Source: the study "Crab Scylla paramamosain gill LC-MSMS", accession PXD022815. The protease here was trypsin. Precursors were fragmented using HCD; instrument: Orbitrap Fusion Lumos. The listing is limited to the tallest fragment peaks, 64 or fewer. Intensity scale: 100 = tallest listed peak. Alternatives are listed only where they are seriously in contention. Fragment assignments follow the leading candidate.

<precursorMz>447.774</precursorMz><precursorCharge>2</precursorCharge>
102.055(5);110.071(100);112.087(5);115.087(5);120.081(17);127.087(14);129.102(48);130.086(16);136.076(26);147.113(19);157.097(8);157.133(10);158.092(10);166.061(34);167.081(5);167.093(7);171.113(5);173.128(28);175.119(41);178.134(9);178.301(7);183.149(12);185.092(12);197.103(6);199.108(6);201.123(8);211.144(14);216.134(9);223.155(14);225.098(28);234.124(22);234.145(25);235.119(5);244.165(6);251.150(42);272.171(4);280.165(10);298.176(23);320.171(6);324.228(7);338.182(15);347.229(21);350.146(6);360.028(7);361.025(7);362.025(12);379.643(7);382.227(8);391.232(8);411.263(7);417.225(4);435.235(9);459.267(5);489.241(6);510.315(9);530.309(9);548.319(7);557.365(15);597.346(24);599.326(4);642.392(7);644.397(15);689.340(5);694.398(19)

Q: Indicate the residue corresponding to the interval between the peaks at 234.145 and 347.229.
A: For a gap of 113.084, the match is leucine or isoleucine (L/I), with residue mass 113.084.

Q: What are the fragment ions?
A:
immonium H 110.071
y1-18 129.102
y1-17 130.086
y1 147.113
y2-18 216.134
a2 223.155
y2 234.145
b2 251.150
int(SPI-18) 280.165
int(SPI) 298.176
b3-18 320.171
int(PIL) 324.228
b3 338.182
y3 347.229
y7-18^2 382.227
y7^2 391.232
int(SPIL) 411.263
b4-18 417.225
b4 435.235
b5-18 530.309
b5 548.319
y5 557.365
y6 644.397

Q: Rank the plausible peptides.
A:
  IHSPILSK - almost certain, 99%

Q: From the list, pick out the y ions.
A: y1, y2, y3, y5, y6 and y7.